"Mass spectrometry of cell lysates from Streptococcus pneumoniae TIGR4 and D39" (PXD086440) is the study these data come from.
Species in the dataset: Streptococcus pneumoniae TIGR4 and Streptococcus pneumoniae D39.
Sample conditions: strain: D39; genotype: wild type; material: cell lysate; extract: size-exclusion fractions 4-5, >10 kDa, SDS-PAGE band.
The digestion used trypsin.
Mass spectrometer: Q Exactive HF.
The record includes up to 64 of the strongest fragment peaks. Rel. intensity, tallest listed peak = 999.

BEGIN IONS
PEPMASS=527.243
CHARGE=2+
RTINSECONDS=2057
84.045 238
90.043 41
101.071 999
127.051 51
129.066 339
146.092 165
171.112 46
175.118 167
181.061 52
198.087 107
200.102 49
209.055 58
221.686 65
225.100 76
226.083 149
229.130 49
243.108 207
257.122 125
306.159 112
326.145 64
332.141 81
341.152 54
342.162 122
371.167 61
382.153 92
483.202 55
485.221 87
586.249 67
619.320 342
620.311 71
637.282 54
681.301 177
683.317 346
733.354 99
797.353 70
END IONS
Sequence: GAQNPTYM(+15.99)R - very high, 99%
Elemental formula: C43H68N14O15S
Calculated mass: 1052.4709 Da
Intensity explained: 65%
Species: Streptococcus pneumoniae
Observed mass: 1052.471 Da
Order not fixed by the main ion series: G1-A2, P5-T6, Y7-M8
Assignments:
* 101.07 = a(2)
* 683.32 = y(5)
* 619.32 = y(5)-CH4SO
* 129.07 = b(2)
* 84.05 = Imm-Q-NH3
* 243.11 = int. QN
* 175.12 = y(1)
* 257.12 = b(3)
* 342.16 = y(5)++
* 485.22 = y(3)
* 797.35 = y(6)
* 371.17 = b(4)
* 229.13 = a(3)
* 200.10 = int. AQ